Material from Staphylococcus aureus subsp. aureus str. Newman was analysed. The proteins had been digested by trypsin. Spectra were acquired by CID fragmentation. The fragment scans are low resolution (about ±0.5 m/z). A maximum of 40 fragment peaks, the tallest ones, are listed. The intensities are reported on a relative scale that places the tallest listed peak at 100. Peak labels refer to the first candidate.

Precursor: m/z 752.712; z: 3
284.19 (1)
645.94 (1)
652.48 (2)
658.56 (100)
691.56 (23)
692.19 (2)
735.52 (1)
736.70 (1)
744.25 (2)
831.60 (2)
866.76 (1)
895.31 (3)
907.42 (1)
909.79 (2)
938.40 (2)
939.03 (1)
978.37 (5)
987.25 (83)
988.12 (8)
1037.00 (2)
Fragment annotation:
895.31: y17++
987.25: y19++
658.56: y19+++
691.56: y20+++
652.48: y19-H2O+++
Assignment: ALVPSGASTGEHEAVELR[+10.0083]DGDK[+8.0142]
Assignment confidence: 90%
Mods: a heavy SILAC label on R18 and a heavy SILAC label on K22; Elemental formula: C81[13C]12H152N22[15N]6O36; Monoisotopic mass: 2255.1149 Da; Explained intensity: 87%; Backbone bonds with an ion: 3 of 21; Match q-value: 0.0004; Protein: Enolase (eno, A6QF85); Protein's organism: Staphylococcus aureus; Neutral mass: 2255.114 Da